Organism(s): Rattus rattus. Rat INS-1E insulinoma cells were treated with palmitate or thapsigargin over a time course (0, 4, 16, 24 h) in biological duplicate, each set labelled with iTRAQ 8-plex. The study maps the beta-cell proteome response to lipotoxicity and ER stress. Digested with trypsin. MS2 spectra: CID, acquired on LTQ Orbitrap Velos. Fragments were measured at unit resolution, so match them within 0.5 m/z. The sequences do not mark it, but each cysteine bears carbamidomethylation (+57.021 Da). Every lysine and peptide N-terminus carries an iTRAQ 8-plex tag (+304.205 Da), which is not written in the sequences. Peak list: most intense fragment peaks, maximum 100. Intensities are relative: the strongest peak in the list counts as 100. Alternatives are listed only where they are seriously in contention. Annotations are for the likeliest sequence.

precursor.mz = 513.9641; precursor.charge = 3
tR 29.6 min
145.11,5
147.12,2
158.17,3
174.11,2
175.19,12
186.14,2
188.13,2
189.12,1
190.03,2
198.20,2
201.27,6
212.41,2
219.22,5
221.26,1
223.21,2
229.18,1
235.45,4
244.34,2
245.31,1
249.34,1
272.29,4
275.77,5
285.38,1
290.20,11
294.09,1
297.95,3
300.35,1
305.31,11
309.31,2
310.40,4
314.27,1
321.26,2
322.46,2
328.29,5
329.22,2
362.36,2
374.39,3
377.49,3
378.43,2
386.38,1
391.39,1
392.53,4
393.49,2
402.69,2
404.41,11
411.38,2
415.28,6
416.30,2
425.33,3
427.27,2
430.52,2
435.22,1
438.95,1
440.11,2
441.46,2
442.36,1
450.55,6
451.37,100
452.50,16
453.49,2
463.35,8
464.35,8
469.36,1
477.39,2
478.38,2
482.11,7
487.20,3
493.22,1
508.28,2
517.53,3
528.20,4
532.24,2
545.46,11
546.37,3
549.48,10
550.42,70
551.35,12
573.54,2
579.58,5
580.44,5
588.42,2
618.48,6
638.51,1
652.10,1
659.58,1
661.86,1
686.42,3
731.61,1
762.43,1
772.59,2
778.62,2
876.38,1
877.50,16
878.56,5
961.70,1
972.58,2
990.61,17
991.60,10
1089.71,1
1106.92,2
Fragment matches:
* 451.37 = y1 +K
* 463.35 = b2 +SA
* 877.50 = b6
* 545.46 = b8²⁺ +IV
* 550.42 = y2 or b3
* 990.61 = y6 or b7
* 452.50 = y1 M+1
* 878.56 = b6 M+1
Suggested sequence: SASPDDIVK [very strong, 98%]
PTMs: only the fixed ones
Formula: C53[13C]14H114N16[15N]2O22
Calculated monoisotopic mass: 1538.8765 Da
Mass error: -3.9 ppm
Share of listed intensity explained: 46%
Precursor neutral mass: 1538.870 Da